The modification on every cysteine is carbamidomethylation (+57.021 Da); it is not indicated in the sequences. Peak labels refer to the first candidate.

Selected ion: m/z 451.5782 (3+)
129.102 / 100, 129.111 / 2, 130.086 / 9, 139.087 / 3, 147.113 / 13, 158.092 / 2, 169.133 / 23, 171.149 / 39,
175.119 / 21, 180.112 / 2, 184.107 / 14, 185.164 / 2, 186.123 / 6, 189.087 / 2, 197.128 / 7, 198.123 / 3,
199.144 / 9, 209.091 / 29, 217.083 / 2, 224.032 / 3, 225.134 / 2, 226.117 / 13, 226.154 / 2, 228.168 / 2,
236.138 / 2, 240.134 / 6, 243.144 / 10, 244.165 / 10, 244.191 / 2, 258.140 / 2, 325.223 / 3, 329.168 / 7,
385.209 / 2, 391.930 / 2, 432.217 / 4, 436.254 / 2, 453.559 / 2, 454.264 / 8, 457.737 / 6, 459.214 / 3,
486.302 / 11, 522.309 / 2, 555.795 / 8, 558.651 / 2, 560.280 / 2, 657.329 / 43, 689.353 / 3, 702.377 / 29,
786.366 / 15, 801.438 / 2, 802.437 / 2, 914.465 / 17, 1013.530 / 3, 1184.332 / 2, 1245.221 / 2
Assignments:
* 129.111 = imm R
* 158.092 = y1-NH3+
* 175.119 = y1+
* 225.134 = b2-H2O+
* 226.117 = b2-NH3+
* 243.144 = b2+
* 325.223 = internal KPV
* 329.168 = y5++
* 432.217 = y3+
* 454.264 = internal PVKE
* 457.737 = y7++
* 555.795 = y9++
* 560.280 = y4+
* 657.329 = y5+
* 786.366 = y6+
* 914.465 = y7+
* 1013.530 = y8+
Leading candidate: NKPVKEPQQER [0.98]
Modified residues: none
Formula: C57H97N19O19
Monoisotopic mass: 1351.7208 Da
Backbone bonds with an ion: 8 of 10
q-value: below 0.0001
Protein match: Acrosin (Acr, P23578)
Taxon: Mus musculus
Residues the ladder does not order: N1-K2, Q9-E10

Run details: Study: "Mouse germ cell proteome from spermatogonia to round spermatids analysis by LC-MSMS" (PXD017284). The material is from Mus musculus. Digestion was done with trypsin. Instrument: Q Exactive HF, HCD.